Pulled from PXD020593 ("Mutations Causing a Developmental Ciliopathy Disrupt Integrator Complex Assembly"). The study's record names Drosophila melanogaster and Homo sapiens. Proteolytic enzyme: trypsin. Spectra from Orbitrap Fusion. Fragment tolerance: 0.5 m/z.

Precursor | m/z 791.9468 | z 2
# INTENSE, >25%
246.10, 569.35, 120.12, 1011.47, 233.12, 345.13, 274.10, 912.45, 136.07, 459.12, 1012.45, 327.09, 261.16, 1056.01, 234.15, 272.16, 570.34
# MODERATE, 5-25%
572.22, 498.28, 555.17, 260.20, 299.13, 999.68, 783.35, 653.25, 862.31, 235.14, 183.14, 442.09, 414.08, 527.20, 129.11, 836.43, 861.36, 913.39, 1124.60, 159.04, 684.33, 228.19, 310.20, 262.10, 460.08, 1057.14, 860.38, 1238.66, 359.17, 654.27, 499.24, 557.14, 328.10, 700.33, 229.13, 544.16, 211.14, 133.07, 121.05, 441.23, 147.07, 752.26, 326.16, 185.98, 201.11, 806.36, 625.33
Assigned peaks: 129.11 y1-H2O; 133.07 a1; 147.07 y1; 246.10 a2; 260.20 y2; 274.10 b2; 327.09 b3-H2O; 345.13 b3; 359.17 y3; 442.09 b4-NH3; 459.12 b4; 460.08 b4 M+1; 544.16 a5; 555.17 b5-NH3; 569.35 y5; 570.34 y5 M+1; 572.22 b5; 653.25 b6-H2O; 684.33 y6; 912.45 y8; 913.39 y8 M+1; 1011.47 y9; 1012.45 y9 M+1; 1124.60 y10; 1238.66 y11
Possible sequences:
#1 C[+57.0215]LANIVEVDPLVLK (secure)
Calculated mass: 1581.8800 Da; Error: -0.6 ppm; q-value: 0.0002; Measured neutral mass: 1581.879 Da; Order taken from the database: C1-L2, E7-V8, P10-L11